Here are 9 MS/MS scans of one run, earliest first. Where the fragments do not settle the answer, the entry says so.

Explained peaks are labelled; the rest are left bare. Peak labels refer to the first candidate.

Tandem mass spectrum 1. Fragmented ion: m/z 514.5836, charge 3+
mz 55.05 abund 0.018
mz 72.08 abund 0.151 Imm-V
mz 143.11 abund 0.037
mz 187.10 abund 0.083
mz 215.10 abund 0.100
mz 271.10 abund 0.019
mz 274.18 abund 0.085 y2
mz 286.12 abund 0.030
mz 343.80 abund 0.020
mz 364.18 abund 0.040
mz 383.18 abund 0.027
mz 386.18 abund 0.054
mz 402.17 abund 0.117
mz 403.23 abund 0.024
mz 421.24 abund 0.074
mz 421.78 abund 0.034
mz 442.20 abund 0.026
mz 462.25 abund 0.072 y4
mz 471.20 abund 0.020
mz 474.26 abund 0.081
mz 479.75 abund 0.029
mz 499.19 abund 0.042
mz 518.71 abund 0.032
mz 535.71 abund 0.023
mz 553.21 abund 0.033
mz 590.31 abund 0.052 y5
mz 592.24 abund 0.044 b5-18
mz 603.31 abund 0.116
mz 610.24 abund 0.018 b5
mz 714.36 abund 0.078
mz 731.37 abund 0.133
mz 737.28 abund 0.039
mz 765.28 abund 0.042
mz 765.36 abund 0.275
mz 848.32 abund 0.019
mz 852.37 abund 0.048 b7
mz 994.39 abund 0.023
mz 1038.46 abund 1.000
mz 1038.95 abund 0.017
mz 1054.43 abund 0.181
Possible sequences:
1) EIDHDLEVQGMVR via the M+1 peak, 80%

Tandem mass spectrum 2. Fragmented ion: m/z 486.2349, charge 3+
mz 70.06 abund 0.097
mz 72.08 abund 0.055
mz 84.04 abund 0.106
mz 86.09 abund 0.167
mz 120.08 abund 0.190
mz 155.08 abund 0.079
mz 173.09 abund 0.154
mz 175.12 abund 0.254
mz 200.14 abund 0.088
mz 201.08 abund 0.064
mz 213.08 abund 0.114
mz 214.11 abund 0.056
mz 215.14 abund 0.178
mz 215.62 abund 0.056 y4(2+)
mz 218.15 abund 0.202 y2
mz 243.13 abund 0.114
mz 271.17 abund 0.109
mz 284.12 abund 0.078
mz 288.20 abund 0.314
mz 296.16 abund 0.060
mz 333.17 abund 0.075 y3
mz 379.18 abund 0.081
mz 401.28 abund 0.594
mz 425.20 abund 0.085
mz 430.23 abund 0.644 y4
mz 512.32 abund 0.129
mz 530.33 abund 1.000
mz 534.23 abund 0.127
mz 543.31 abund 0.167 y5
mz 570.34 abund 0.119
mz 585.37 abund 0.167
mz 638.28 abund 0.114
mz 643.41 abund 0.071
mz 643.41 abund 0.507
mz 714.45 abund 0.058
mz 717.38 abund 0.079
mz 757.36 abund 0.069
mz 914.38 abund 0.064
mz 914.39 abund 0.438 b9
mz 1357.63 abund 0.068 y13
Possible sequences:
1) VGDMAPDVELPDAK, 40%

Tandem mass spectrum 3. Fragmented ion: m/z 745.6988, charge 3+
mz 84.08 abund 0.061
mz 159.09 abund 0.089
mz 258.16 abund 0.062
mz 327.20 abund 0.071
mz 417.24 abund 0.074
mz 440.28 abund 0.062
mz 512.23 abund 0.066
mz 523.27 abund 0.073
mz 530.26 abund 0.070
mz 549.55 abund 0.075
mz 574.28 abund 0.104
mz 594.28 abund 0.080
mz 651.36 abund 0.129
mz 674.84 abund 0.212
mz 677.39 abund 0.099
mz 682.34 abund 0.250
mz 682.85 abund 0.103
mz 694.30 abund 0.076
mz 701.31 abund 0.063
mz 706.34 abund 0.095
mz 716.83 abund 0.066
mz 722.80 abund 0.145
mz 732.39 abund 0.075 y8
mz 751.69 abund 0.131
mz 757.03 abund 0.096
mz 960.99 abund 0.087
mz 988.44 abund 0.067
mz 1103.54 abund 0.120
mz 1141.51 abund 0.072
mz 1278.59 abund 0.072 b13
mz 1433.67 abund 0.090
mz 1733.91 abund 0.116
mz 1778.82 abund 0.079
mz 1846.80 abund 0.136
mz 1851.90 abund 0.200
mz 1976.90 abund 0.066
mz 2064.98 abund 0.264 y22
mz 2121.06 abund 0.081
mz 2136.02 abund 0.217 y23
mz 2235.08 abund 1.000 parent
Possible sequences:
1) VAEGEIGGLALTEPGAGSDAAAIK with a calcium ion in place of two protons (+37.947 Da) (unlocalised), 40%

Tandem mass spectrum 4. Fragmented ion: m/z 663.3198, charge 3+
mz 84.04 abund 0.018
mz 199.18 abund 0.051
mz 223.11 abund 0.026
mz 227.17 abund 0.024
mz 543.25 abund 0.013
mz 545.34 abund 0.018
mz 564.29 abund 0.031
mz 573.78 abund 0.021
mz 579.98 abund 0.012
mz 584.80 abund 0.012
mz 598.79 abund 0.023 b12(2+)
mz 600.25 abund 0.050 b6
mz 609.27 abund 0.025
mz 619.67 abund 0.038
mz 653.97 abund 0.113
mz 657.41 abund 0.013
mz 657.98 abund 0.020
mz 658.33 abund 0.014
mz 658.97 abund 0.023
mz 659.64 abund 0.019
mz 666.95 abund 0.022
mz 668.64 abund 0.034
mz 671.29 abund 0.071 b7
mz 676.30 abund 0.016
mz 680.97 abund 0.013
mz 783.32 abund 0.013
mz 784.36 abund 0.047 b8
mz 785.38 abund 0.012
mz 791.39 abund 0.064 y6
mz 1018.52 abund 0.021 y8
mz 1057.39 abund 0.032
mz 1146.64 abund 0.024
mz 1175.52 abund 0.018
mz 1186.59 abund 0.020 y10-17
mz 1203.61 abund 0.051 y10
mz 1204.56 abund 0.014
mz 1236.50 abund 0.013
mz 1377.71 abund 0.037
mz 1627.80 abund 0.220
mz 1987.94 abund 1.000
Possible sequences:
1) GHSFGNAIGQNLWESIEK via the M+1 peak, 70%

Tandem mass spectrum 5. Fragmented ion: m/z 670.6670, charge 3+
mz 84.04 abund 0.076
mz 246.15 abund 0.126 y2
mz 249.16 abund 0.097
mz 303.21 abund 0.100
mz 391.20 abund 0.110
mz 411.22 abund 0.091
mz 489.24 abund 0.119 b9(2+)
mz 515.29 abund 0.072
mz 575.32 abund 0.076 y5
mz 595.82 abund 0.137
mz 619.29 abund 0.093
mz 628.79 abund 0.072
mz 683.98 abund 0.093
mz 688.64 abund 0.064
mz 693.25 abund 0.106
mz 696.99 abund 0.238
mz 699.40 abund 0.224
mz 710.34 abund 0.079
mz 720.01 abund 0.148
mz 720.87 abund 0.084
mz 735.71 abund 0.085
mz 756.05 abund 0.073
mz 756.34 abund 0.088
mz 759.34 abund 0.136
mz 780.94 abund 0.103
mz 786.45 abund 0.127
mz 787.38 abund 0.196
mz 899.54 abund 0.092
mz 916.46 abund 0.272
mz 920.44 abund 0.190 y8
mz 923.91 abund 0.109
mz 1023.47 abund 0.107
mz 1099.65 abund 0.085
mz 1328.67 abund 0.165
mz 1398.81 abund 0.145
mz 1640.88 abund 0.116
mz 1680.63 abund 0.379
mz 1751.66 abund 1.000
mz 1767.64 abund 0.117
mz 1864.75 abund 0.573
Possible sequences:
1) NALHNALNELESETIDAR, 60%

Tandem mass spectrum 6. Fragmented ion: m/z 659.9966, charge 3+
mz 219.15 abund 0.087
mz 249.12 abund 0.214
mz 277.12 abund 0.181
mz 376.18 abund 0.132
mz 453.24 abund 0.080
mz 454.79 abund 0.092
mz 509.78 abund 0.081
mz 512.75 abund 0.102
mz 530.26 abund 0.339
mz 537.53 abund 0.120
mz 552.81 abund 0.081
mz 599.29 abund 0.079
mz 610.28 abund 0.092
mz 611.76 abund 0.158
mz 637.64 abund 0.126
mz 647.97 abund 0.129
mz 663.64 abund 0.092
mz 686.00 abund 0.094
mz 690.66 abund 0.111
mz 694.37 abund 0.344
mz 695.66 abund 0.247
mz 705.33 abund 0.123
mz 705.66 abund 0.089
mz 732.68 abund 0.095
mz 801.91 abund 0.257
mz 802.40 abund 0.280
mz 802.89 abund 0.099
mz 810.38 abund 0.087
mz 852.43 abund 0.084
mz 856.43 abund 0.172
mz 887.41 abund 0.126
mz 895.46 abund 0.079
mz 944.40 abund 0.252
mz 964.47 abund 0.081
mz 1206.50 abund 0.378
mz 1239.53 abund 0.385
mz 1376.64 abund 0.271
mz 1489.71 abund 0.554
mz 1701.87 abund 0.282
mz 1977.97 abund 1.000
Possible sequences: unassigned

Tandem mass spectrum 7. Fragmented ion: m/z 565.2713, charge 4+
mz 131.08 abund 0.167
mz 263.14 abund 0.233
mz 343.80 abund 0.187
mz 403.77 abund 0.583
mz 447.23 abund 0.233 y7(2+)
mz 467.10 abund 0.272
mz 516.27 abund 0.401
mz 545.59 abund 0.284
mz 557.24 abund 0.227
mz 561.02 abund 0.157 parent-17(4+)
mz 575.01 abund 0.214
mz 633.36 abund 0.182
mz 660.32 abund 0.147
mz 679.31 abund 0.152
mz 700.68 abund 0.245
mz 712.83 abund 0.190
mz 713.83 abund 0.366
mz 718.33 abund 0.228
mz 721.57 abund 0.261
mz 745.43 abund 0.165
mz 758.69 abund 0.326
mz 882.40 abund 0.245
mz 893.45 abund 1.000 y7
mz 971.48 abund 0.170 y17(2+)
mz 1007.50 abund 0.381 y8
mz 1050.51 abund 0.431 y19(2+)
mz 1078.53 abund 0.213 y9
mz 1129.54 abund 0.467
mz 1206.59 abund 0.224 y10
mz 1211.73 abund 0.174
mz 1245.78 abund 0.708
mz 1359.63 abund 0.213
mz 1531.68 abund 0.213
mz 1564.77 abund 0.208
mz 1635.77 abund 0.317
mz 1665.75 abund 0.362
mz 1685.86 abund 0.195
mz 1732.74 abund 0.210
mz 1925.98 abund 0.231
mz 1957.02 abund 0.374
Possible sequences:
1) SASAGLDTVVLQANPNYWVSK with a calcium ion in place of two protons (+37.947 Da); the site is not settled, 40%

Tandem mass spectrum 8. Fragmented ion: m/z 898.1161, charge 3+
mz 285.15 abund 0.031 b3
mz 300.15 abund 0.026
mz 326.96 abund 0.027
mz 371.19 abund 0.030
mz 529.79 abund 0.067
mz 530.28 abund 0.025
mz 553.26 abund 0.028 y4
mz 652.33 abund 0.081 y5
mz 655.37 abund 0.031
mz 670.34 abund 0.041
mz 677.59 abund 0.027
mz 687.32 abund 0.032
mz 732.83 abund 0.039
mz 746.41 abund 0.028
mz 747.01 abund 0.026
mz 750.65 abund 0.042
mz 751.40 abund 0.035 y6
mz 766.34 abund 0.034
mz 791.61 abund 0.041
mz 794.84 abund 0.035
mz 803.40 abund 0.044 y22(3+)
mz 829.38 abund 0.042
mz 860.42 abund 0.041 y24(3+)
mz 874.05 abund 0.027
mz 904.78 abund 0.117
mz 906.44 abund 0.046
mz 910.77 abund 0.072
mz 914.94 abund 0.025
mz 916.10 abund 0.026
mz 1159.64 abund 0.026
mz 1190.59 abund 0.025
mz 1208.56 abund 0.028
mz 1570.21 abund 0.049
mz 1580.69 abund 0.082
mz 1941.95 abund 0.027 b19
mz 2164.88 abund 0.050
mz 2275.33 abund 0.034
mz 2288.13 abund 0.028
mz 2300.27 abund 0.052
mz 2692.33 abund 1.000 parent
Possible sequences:
1) IGNPLESGVLVGPLIDEEAVVNYEK, carrying a calcium ion in place of two protons (+37.947 Da) at an undetermined site, 40%

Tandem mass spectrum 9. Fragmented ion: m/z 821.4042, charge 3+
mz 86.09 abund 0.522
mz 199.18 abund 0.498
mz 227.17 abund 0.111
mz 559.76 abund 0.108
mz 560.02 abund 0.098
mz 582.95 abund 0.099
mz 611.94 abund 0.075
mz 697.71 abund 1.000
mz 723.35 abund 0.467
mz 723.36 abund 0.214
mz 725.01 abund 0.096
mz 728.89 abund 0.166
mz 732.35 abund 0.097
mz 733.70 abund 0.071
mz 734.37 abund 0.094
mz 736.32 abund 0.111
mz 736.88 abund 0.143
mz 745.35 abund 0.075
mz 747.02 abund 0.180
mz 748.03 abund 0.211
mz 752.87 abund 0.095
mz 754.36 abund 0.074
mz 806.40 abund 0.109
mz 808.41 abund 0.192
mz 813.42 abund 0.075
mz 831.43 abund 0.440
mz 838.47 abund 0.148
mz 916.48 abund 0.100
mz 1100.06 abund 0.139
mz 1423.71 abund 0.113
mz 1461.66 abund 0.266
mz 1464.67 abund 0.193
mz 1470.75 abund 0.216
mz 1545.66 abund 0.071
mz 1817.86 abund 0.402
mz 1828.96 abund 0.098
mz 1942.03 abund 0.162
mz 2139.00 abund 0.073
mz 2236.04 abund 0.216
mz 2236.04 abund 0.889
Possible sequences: not identified

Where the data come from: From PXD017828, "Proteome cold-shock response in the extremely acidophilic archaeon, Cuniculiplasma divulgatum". The sample was taken from Cuniculiplasma divulgatum. Sample conditions: strain: S5 (JCM 30642T); material: cells; medium: modified DSMZ medium 88. Proteins were cut into peptides with trypsin.